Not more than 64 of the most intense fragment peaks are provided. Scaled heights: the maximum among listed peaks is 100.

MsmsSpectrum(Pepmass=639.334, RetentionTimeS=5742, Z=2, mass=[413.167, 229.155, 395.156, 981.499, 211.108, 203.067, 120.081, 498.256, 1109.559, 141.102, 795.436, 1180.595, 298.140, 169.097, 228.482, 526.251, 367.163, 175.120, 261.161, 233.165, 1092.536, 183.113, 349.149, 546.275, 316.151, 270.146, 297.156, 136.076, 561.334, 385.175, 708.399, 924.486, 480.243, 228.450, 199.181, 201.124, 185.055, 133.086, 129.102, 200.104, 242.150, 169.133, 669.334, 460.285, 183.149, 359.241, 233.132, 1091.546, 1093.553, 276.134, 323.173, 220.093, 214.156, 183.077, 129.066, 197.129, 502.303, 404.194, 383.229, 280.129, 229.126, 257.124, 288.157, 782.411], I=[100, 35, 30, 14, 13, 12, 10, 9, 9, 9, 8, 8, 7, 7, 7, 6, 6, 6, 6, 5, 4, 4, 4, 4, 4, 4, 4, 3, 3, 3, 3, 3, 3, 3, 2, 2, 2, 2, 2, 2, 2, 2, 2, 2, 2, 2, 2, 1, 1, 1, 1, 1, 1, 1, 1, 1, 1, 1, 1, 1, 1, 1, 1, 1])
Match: PAQGESFTTLAR
How sure: probable
Mods: none | Monoisotopic mass: 1276.6412 Da | Share of listed intensity explained: 25% | Bonds covered: 10 of 11 | Source protein: DNA-directed RNA polymerase, mitochondrial (POLRMT, O00411) | Location: 491-502 | Order taken from the database: L10-A11
Identified fragments: imm. F = 120.081 | a2 = 141.102 | b2 = 169.097 | y1 = 175.120 | int. AQG = 257.124 | b3-NH3 = 280.129 | b3 = 297.156 | y3 = 359.241 | y4 = 460.285 | y10-H2O^2 = 546.275 | y5 = 561.334 | y6 = 708.399 | y7 = 795.436 | y8 = 924.486 | y9 = 981.499 | y10-H2O = 1091.546 | y10-NH3 = 1092.536 | y10 = 1109.559 | y11 = 1180.595

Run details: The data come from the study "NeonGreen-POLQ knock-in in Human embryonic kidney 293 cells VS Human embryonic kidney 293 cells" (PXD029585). Origin (species): Homo sapiens. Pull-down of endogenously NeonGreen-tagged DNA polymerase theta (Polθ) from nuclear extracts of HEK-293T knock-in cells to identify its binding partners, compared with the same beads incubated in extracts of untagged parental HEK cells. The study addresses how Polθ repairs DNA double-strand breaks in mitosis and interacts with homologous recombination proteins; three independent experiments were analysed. Sample conditions: strain: HEK-293T; material: nuclear extract; extract: mNeonGreen-Trap immunoprecipitation. Proteolysis: trypsin. Fragmentation was carried out by HCD, with Orbitrap Exploris 480 as the instrument.